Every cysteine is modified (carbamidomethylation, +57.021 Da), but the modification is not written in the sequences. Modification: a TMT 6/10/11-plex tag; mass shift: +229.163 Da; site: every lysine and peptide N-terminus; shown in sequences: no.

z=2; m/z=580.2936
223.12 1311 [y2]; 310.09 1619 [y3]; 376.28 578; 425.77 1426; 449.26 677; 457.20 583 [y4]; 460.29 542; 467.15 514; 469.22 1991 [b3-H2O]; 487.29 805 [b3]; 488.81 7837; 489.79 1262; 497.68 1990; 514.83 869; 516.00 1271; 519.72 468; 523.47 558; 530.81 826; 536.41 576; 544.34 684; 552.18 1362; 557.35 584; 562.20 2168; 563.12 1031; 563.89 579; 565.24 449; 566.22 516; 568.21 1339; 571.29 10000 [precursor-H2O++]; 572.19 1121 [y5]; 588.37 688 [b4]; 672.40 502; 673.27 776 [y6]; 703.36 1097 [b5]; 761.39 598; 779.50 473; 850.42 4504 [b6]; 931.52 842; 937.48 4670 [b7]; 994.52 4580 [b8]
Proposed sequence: GTVTDFSGF
Match confidence: 99%
Modifications: only the fixed ones
Share of listed intensity explained: 53%
Bonds covered: 6 of 8
Species: Rattus norvegicus
Precursor neutral mass: 1158.573 Da
Order not shown by the fragments: G1-V3

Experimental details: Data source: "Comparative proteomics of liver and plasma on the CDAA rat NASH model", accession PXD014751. Sample: Rattus norvegicus. Digestion: trypsin. How were the spectra acquired? On Orbitrap Fusion Lumos, using CID. The fragment scans are low resolution (about ±0.5 m/z).